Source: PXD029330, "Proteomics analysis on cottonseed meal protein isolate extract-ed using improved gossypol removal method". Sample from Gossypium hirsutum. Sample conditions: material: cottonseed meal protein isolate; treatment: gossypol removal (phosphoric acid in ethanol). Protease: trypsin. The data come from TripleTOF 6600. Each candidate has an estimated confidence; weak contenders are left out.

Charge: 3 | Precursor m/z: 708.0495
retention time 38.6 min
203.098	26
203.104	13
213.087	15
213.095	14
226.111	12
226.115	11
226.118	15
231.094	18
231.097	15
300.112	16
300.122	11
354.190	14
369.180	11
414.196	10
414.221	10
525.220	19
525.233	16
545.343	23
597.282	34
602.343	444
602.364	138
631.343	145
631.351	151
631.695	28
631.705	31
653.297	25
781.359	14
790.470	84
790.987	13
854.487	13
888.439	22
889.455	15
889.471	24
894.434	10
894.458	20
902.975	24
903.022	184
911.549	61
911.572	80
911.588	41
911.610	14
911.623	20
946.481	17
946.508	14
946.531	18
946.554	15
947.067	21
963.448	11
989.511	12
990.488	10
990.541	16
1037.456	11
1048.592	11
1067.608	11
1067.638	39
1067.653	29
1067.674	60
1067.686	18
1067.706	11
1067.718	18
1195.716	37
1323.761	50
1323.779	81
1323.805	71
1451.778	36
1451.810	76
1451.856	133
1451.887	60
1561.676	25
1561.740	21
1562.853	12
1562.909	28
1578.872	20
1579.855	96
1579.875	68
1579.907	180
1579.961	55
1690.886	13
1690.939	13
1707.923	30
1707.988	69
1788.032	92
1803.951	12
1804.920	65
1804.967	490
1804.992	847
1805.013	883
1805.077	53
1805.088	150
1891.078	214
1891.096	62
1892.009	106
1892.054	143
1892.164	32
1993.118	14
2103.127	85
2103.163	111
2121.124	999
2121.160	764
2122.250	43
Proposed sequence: ETSPQQQQQRPGVIGTVLR - 99%
Mods: none
Elemental formula: C89H152N30O30
Theoretical neutral mass: 2121.1291 Da
Explained intensity: 31%
Backbone bonds with an ion: 11 of 18
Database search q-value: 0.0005
Observed mass: 2121.127 Da
Peak annotations: 1805.01 (y16) | 602.34 (y16+++) | 903.02 (y16++) | 1579.91 (y14) | 1892.05 (y17) | 1451.86 (y13) | 790.47 (y14++) | 1323.78 (y12) | 911.57 (y9) | 1707.99 (y15) | 1067.67 (y10) | 1195.72 (y11) | 597.28 (b10-H2O++) | 653.30 (b6-H2O) | 545.34 (y5) | 946.53 (y17++) | 525.23 (b5-H2O) | 231.10 (b2) | 213.09 (b2-H2O) | 781.36 (b7-H2O) | 1993.12 (y18) | 854.49 (y15++) | 203.10 (a2) | 1690.94 (y15-NH3) | 1562.85 (y14-NH3) | 300.12 (b3-H2O) | 1037.46 (b9-H2O)